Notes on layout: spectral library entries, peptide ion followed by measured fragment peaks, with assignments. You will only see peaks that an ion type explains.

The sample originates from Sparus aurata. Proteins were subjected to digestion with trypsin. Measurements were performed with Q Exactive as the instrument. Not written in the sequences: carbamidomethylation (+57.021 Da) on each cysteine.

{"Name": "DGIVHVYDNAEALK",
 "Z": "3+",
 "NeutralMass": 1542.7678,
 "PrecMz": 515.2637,
 "Mz": [237.133,136.075,110.071,147.112,129.102,130.086,923.441,1022.509,331.232,336.201,580.287,260.195,145.060,201.086,209.138,460.274,760.378,531.311,173.055,686.358,173.091,645.352,258.144,522.264],
 "rel": [100.0,88.0,84.3,74.6,73.9,58.7,37.3,36.3,33.9,32.9,32.9,32.7,30.4,29.7,28.9,25.9,22.8,22.1,21.0,20.1,20.1,18.6,18.4,18.0],
 "ion": ["VH internal","imm Y","imm H","y1","y1-H2O","y1-NH3","y8","y9","y3","VHV internal","y10++","y2","a2","AE internal","VH-CO internal","y4","y7","y5","b2","y12++","AE-CO internal","y6","a3","b5"]}
Posterior probability: 0.99